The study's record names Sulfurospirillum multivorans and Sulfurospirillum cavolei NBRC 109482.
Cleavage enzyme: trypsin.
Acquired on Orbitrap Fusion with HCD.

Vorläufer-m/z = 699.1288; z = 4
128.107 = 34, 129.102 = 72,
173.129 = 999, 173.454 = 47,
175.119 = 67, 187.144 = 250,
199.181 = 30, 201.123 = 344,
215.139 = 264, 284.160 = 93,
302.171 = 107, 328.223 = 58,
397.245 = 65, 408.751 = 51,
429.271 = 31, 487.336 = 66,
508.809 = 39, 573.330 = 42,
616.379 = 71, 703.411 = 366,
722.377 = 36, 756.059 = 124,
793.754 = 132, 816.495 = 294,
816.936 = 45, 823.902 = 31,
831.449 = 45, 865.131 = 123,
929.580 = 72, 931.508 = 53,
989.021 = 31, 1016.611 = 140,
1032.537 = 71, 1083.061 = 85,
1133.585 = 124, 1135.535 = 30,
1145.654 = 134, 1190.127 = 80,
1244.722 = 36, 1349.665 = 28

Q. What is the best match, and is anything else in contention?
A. TVTLLTTSDTKADAMVESLISEAIKR (0.99)

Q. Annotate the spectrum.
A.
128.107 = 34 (unassigned), 129.102 = 72 (unassigned),
173.129 = 999 (a2), 173.454 = 47 (unassigned),
175.119 = 67 (y1), 187.144 = 250 (int(TL-CO)),
199.181 = 30 (unassigned), 201.123 = 344 (b2),
215.139 = 264 (int(TL)), 284.160 = 93 (b3-H2O),
302.171 = 107 (b3), 328.223 = 58 (int(TLL)),
397.245 = 65 (b4-H2O), 408.751 = 51 (y7²⁺),
429.271 = 31 (int(TLLT)), 487.336 = 66 (y4),
508.809 = 39 (y9²⁺), 573.330 = 42 (y10²⁺),
616.379 = 71 (y5), 703.411 = 366 (y6),
722.377 = 36 (y20³⁺), 756.059 = 124 (y21³⁺),
793.754 = 132 (y22³⁺), 816.495 = 294 (y7),
816.936 = 45 (y15²⁺), 823.902 = 31 (unassigned),
831.449 = 45 (y23³⁺), 865.131 = 123 (y24³⁺),
929.580 = 72 (y8), 931.508 = 53 (y17²⁺),
989.021 = 31 (y18²⁺), 1016.611 = 140 (y9),
1032.537 = 71 (y19²⁺), 1083.061 = 85 (y20²⁺),
1133.585 = 124 (y21²⁺), 1135.535 = 30 (unassigned),
1145.654 = 134 (y10), 1190.127 = 80 (y22²⁺),
1244.722 = 36 (y11), 1349.665 = 28 (unassigned)

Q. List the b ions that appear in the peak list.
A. b2 and b3.

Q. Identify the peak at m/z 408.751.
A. m/z 408.751 is identified as y7²⁺, representing the last 7 residues (ISEAIKR), charge 2+.